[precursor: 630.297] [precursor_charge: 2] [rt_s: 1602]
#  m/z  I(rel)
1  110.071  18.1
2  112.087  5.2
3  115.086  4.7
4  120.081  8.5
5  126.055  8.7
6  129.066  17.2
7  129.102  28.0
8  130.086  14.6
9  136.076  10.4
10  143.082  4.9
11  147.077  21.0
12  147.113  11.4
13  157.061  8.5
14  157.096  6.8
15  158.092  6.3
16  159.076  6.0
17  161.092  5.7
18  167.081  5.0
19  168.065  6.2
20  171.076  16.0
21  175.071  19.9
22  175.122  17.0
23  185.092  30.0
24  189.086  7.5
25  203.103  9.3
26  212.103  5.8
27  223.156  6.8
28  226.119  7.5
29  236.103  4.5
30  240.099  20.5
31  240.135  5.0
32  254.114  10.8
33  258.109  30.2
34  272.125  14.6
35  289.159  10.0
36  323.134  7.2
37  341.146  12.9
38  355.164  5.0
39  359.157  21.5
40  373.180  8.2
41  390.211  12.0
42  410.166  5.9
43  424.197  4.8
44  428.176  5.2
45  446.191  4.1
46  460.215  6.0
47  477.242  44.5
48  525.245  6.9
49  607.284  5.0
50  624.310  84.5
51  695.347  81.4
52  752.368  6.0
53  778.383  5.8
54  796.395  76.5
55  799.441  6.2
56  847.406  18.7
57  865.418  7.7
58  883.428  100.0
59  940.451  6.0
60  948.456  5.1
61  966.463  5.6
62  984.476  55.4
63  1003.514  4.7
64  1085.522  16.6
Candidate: SSTTSTAFSTGGR (prob. 0.99)
Mods: none | Theoretical neutral mass: 1258.5790 Da | Share of listed intensity explained: 69% | Cleavages seen: 9 of 12 | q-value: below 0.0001 | Protein match: Tenascin-R (TNR, G1TEG5) | Protein positions: 1119-1131 | Observed mass: 1258.579 Da | Order not fixed by the main ion series: G11-R13
Assigned peaks: 289.159 y3 | 390.211 y4 | 477.242 y5 | 624.310 y6 | 695.347 y7 | 796.395 y8 | 883.428 y9 | 984.476 y10 | 1085.522 y11 | 175.071 b2 | 158.092 y1-NH3 | 373.180 y4-NH3 | 460.215 y5-NH3 | 607.284 y6-NH3 | 778.383 y8-H2O | 865.418 y9-H2O | 966.463 y10-H2O | 157.061 b2-H2O | 258.109 b3-H2O | 359.157 b4-H2O | 446.191 b5-H2O | 147.077 a2 | 159.076 int. TG | 161.092 int. ST-CO | 171.076 int. ST-H2O | 185.092 int. TT-H2O | 189.086 int. ST | 203.103 int. TT | 112.087 immonium R-NH3 | 120.081 immonium F

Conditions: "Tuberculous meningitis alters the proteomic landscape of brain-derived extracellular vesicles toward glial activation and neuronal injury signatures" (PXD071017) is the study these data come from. The analysed material came from Oryctolagus cuniculus. The sample: material: brain-derived extracellular vesicles. Enzyme used for proteolysis: trypsin. The mass spectrometer was Orbitrap Exploris 240.